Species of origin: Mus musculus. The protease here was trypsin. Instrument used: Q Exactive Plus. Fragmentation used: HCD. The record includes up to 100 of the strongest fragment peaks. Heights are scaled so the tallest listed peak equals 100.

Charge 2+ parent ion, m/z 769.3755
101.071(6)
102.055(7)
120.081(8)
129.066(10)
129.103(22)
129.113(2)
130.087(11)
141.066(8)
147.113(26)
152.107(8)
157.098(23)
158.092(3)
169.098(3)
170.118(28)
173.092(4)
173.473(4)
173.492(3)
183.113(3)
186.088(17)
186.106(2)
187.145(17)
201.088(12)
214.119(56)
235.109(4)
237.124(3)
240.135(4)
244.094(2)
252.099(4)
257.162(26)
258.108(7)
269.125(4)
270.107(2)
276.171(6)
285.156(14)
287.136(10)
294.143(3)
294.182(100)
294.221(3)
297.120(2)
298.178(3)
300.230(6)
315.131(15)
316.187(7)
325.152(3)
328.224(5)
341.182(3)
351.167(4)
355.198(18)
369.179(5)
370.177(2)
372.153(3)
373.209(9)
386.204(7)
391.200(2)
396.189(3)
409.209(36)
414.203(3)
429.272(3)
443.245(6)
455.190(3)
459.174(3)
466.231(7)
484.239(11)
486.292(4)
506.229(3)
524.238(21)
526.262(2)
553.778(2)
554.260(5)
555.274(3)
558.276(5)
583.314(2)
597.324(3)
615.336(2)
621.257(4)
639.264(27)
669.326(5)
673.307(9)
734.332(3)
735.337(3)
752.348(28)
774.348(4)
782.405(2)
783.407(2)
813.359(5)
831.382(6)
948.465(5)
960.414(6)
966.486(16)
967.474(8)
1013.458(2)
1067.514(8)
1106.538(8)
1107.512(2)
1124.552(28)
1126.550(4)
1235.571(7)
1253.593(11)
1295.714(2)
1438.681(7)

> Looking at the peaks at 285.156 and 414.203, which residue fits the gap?
Delta = 129.047; match: glutamate (E) (residue mass 129.043).

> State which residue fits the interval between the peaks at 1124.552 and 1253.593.
Spacing 129.041 -> glutamate (E), residue mass 129.043.

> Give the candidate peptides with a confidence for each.
VGGAEGTK(hib)LDDDFK, probability 0.90

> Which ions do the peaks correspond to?
101.071 internal GA-CO; 102.055 immonium E; 120.081 immonium F; 129.066 internal GA; 129.103 a2; 130.087 y1-NH3; 147.113 y1; 157.098 b2; 173.092 internal AE-CO; 186.088 internal GGA; 201.088 internal AE; 214.119 b3; 257.162 a4; 258.108 internal GAE; 276.171 y2-H2O; 285.156 b4; 294.182 y2; 298.178 internal TK(hib)-H2O; 300.230 internal K(hib)L-CO; 315.131 internal GGAE; 316.187 internal TK(hib); 328.224 internal K(hib)L; 355.198 internal GTK(hib)-H2O; 373.209 internal GTK(hib); 386.204 a5; 391.200 y3-H2O; 396.189 b5-H2O; 409.209 y3; 414.203 b5; 429.272 internal TK(hib)L; 459.174 internal LDDD; 486.292 internal GTK(hib)L; 506.229 y4-H2O; 524.238 y4; 553.778 y9-H2O²⁺; 554.260 b7-H2O; 558.276 internal K(hib)LDD; 621.257 y5-H2O; 639.264 y5; 734.332 y6-H2O; 752.348 y6; 948.465 y7-H2O; 966.486 y7; 1106.538 y9-H2O; 1124.552 y9; 1253.593 y10; 1438.681 y13

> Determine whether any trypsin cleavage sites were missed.
No missed cleavages.

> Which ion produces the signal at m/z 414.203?
At m/z 414.203: b5, corresponding to the first 5 residues (VGGAE), charge 1+.

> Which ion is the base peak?
That peak, m/z 294.182, is y2: the last 2 residues (FK), charge 1+.